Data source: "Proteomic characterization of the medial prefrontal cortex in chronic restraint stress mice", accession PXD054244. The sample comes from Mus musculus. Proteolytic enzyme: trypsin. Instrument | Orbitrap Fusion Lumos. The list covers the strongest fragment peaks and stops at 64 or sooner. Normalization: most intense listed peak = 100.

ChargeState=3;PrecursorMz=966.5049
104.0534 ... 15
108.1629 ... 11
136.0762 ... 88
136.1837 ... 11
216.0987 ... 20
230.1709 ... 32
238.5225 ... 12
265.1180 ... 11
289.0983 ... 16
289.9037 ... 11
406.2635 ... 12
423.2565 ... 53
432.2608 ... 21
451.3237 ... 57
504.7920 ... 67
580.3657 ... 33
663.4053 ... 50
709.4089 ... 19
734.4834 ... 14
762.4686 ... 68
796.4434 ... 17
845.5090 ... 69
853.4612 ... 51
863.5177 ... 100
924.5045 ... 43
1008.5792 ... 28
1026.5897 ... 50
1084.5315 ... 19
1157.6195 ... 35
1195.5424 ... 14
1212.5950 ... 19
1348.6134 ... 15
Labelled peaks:
451.3237	y1 +K[+304.2071]
580.3657	y2 +E
709.4089	y3 +E
796.4434	y4 +S
853.4612	y5 +G
924.5045	y6 +A
1084.5315	y7 +C[+57.0215]
1212.5950	y8 +Q
406.2635	b1 +[+304.2071]-T
663.4053	b4 +LGS
762.4686	b5 +V
863.5177	b6 +T
1026.5897	b7 +Y
1157.6195	b8 +M
1195.5424	y8-NH3
845.5090	b6-H2O
1008.5792	b7-H2O
216.0987	int. SQ
265.1180	int. TY
289.0983	int. QC[+57.0215]
104.0534	Imm-M
136.0762	Imm-Y
Possible identities:
- [+304.2071]-TLGSVTYMSQVTIQC[+57.0215]AGSEEK[+304.2071] | very strong, 99%
Modified residues: a TMTpro tag on the N-terminus, carbamidomethylation on C15 and a TMTpro tag on K21 | Theoretical neutral mass: 2896.4807 Da | Order not shown by the fragments: L2-S4, S9-I13